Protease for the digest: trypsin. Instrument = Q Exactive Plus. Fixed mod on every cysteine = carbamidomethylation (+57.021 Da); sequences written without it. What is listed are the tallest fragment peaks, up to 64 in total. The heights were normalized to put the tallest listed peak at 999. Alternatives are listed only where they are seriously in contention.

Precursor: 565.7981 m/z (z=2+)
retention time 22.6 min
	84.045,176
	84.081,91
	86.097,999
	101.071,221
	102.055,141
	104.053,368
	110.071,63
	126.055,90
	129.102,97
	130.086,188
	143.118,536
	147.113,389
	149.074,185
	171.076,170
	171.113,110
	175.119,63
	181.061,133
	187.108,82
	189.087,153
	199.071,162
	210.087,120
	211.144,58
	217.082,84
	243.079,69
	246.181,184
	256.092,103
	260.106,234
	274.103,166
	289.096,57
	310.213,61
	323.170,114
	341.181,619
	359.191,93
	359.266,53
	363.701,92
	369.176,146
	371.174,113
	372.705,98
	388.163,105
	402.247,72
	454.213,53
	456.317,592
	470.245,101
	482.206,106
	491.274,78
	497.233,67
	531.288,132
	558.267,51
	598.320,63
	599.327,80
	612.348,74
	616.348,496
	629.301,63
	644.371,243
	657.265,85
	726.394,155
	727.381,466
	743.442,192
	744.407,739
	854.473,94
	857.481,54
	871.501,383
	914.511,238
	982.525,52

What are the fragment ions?
y1 +K: 147.113
y2 +V: 246.181
y3 +L: 359.266
y4 +P: 456.317
y5 +C: 616.348
y6 +Q: 744.407
y6++: 372.705
y8 +GI: 914.511
b2 +ES: 217.082
b3 +G: 274.103
y1-H2O: 129.102
y1-NH3: 130.086
y5-NH3: 599.327
y6-NH3: 727.381
b2-H2O: 199.071
b3-H2O: 256.092
b4-H2O: 369.176
b5-H2O: 497.233
b6-H2O: 657.265
a1: 102.055
a2: 189.087
GI-CO internal: 143.118
GI internal: 171.113
PL internal: 211.144
QC internal: 289.096
PLV internal: 310.213
CPL internal: 371.174
CPLV internal: 470.245
imm E-H2O: 84.045
imm K-NH3: 84.081
imm L/I: 86.097
imm Q: 101.071

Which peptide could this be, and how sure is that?
ESGIQCPLVK
Confidence: near certain